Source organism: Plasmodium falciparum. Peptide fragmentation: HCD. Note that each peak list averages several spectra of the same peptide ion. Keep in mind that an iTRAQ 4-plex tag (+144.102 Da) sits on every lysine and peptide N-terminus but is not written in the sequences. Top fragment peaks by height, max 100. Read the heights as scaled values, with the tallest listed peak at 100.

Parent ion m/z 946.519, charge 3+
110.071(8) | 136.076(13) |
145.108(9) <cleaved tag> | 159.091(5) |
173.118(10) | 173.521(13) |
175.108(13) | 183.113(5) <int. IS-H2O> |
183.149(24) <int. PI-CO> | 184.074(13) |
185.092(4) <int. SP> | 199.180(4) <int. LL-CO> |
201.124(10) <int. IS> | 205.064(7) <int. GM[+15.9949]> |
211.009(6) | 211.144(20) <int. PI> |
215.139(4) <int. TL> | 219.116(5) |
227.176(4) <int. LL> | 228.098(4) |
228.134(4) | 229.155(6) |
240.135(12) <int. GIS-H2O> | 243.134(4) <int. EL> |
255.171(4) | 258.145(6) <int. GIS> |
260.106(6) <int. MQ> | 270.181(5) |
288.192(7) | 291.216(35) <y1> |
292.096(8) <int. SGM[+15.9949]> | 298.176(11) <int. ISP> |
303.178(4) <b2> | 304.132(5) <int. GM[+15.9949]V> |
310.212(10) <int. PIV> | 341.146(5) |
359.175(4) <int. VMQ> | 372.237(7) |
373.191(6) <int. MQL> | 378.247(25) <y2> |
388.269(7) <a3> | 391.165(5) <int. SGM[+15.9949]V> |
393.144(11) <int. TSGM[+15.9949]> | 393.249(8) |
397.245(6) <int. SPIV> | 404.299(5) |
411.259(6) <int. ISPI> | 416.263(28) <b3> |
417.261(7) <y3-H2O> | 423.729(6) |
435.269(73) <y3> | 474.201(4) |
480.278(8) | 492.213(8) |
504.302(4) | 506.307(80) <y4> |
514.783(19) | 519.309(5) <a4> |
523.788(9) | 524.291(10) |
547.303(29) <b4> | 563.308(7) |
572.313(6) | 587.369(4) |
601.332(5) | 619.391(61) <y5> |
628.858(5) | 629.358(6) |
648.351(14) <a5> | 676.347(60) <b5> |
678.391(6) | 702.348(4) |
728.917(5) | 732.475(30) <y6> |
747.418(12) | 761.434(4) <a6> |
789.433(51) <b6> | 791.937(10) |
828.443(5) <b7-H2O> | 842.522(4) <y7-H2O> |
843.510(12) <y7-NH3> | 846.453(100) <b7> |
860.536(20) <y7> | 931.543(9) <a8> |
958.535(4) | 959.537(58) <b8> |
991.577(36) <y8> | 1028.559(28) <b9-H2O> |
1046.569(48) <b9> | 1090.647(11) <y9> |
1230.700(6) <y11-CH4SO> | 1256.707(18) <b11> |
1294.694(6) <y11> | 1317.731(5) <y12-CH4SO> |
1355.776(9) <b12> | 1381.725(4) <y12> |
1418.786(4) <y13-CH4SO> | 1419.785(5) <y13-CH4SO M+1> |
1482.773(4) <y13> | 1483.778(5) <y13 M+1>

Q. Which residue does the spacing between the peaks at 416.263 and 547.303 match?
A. Gap: 131.040 | Match: methionine (M) | Residue mass: 131.040

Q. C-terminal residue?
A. Lysine, symbol K.

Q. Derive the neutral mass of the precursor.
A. M = (m/z − 1.00728) × 3 = 2836.535 Da.

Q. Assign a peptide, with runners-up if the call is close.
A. GTLMELGISPIVTSGM[+15.9949]VMQLLAGSK (prob. 99%)

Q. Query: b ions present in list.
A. b2, b3, b4, b5, b6, b7, b8, b9, b11 and b12.

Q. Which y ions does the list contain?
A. y1, y2, y3, y4, y5, y6, y7, y8, y9, y11, y12 and y13.

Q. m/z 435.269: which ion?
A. The ion at m/z 435.269 is y3, corresponding to the last 3 residues (GSK), charge 1+.